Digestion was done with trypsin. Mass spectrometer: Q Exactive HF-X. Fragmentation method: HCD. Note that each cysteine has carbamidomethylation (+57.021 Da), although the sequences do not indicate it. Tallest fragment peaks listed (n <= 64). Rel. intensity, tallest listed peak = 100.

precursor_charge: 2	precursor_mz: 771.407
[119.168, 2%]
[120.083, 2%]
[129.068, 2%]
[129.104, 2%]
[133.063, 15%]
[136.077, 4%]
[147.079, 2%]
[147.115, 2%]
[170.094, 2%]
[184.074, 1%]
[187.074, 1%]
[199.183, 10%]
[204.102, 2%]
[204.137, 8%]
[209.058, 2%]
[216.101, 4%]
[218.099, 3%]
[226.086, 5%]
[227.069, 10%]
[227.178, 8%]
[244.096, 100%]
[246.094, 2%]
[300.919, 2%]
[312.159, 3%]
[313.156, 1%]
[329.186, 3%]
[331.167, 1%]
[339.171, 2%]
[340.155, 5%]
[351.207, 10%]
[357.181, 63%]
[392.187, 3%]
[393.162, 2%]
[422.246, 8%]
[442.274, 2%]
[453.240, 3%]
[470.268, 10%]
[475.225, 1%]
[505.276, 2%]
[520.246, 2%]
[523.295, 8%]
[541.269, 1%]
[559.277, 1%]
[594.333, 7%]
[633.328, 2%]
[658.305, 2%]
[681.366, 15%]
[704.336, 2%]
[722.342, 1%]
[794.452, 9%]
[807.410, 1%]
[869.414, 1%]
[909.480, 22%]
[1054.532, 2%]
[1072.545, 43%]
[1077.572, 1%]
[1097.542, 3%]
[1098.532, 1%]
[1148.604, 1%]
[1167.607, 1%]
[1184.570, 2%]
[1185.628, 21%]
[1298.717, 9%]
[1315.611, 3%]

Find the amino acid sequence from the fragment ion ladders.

Neutral precursor mass: 1540.799 Da, from m/z 771.407 at charge 2+.

Reading from the C-terminal end, the y series starts at water plus a proton (19.018):
y1 147.115: +128.097 = K
y2 204.137: +57.022 = G
y3 351.207: +147.070 = F
y4 422.246: +71.039 = A
y5 523.295: +101.049 = T
y6 594.333: +71.038 = A
y7 681.366: +87.033 = S
y8 794.452: +113.086 = L/I
y9 909.480: +115.028 = D
y10 1072.545: +163.065 = Y
y11 1185.628: +113.083 = L/I
y12 1298.717: +113.089 = L/I
Whole peptide (MH+) minus the last y ion: 243.09 = maybe D + Q, or E + N, or G + W; order not shown

The b series is read from the N-terminus and starts from a proton (1.007):
b2 244.096: +243.089 = maybe D + Q, or E + N, or G + W; order not shown
b3 357.181: +113.085 = L/I
b4 470.268: +113.087 = L/I
b5 633.328: +163.060 = Y

Partial sequence: <243.089>LLYDLSATAFGK. Each L may be isoleucine.

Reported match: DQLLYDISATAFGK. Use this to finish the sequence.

243.089 = DQ (calculated 243.086)
The peptide's calculated mass is 1540.777 Da.

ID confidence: confident
Ion assignments: 120.083 [Imm-F], 129.104 [y1-H2O+], 136.077 [Imm-Y], 147.115 [y1+], 199.183 [int(LL-CO)], 204.137 [y2+], 216.101 [a2+], 226.086 [b2-H2O+], 227.069 [b2-NH3+], 227.178 [int(LL)], 244.096 [b2+], 329.186 [a3+], 331.167 [int(SATA)], 339.171 [b3-H2O+], 340.155 [b3-NH3+], 351.207 [y3+], 357.181 [b3+], 392.187 [int(LYD)], 422.246 [y4+], 442.274 [a4+], 453.240 [b4-NH3+], 470.268 [b4+], 505.276 [int(LLYD)], 523.295 [y5+], 594.333 [y6+], 633.328 [b5+], 681.366 [y7+], 794.452 [y8+], 909.480 [y9+], 1054.532 [y10-H2O+], 1072.545 [y10+], 1185.628 [y11+], 1298.717 [y12+]